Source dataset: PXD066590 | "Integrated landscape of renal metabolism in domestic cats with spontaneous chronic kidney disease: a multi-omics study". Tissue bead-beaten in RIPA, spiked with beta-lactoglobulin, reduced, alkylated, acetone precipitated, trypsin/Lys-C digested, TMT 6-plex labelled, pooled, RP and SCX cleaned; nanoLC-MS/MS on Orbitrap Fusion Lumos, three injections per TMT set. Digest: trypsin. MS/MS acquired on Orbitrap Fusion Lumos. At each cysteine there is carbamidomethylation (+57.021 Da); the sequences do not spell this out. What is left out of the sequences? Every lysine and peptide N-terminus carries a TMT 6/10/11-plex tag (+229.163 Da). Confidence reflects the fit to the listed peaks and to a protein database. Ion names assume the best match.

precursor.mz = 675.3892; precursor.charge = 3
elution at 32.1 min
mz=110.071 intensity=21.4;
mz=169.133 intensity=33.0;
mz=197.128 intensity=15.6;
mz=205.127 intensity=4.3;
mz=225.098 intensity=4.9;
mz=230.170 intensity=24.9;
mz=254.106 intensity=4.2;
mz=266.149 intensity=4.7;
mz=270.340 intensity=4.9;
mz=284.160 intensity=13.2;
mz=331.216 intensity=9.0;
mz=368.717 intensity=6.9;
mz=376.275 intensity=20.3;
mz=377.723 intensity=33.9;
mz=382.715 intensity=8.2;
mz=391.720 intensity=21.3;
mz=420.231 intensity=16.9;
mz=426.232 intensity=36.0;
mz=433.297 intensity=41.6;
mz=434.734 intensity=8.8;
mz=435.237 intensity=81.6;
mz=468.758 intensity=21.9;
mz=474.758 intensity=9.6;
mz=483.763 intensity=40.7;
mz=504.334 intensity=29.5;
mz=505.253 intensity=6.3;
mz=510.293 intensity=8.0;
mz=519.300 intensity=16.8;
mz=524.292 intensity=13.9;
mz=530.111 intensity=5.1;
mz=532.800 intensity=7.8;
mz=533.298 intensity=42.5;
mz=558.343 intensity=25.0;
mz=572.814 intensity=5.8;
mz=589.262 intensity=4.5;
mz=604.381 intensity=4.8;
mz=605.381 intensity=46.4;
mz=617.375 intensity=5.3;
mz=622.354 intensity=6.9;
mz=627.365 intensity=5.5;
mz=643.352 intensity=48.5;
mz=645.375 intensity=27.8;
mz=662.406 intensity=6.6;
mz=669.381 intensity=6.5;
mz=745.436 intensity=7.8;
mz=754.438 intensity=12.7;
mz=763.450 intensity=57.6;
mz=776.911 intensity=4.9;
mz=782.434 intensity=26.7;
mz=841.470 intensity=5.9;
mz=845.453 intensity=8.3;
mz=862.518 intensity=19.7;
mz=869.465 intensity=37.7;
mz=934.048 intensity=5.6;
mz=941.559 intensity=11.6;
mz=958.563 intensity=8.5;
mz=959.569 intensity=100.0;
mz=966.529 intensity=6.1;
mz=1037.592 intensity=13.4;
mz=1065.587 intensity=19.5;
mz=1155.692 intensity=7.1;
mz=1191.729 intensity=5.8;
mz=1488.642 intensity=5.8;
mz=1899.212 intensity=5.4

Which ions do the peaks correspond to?
  376.275 y1+
  433.297 y2+
  504.334 y3+
  605.381 y4+
  763.450 y6+
  862.518 y7+
  959.569 y8+
  1155.692 y10+
  331.216 b1+
  558.343 b3+
  645.375 b4+
  782.434 b5+
  391.720 b5++
  869.465 b6+
  435.237 b6++
  483.763 b7++
  1065.587 b8+
  533.298 b8++
  745.436 y6-H2O+
  941.559 y8-H2O+
  627.365 b4-H2O+
  382.715 b5-H2O++
  426.232 b6-H2O++
  474.758 b7-H2O++
  524.292 b8-H2O++
  572.814 b9-H2O++
  622.354 b10-H2O++
  754.438 a5+
  841.470 a6+
  1037.592 a8+
  669.381 parent-H2O+++
  169.133 internal PV-CO
  197.128 internal PV
  225.098 internal SH
  266.149 internal SPV-H2O
  284.160 internal SPV
  110.071 imm(H)
  230.170 intact tag

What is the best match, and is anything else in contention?
TVQSHSPVPVSATAGK
Estimated probability: 0.99
Could also be: none in contention